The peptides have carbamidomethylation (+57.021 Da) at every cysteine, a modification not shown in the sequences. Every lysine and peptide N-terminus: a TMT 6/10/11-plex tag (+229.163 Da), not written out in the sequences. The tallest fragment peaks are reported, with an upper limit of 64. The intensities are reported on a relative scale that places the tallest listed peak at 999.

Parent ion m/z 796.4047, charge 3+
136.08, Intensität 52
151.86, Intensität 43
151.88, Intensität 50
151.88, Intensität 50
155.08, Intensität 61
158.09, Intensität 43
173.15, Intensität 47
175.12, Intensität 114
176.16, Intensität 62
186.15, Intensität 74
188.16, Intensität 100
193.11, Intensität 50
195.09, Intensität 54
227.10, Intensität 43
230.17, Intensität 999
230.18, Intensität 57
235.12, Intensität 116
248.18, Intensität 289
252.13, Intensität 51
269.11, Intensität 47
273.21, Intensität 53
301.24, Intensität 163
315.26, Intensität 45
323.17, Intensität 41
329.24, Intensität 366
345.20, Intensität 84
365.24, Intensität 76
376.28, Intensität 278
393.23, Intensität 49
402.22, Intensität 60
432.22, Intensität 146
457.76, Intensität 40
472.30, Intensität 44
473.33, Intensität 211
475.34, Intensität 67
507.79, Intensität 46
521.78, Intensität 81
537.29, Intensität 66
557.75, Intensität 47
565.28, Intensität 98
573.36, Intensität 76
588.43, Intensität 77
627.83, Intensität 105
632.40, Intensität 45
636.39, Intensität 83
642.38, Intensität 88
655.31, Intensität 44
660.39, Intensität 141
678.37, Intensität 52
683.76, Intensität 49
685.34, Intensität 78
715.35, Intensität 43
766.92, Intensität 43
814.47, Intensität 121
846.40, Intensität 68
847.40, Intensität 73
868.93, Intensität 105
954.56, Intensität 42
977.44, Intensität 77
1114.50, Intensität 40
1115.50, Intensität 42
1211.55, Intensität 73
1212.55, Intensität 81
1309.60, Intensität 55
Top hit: VPFSPGPAPPPHMGELDQER
ID confidence: very high
Not ruled out: none in contention
PTMs: only the fixed ones | Theoretical neutral mass: 2386.1943 Da | Bonds covered: 10 of 19 | Taxon: Rattus norvegicus | Precursor neutral mass: 2386.192 Da | Order not fixed by the main ion series: P2-F3, P5-G6, P7-P10, G14-D17, Q18-E19
Peak identities: {"y1-NH3": 158.09, "y1": 175.12, "tag ion": 230.17, "internal-PGP": 252.13, "a1": 301.24, "internal-PGPA": 323.17, "b1": 329.24, "y3": 432.22, "y9++": 557.75, "b3": 573.36, "a4": 632.40, "b4-H2O": 642.38, "b4": 660.39, "b6": 814.47, "y7": 846.40, "y7 13C": 847.40, "y8": 977.44, "y9": 1114.50, "y9 13C": 1115.50, "y10": 1211.55, "y10 13C": 1212.55}

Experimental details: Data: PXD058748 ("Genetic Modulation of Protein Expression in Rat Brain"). The biological source of the sample is Rattus norvegicus. Conditions of this sample: material: whole brain. Enzyme: trypsin. Instrument: Orbitrap Fusion (fragmentation by HCD).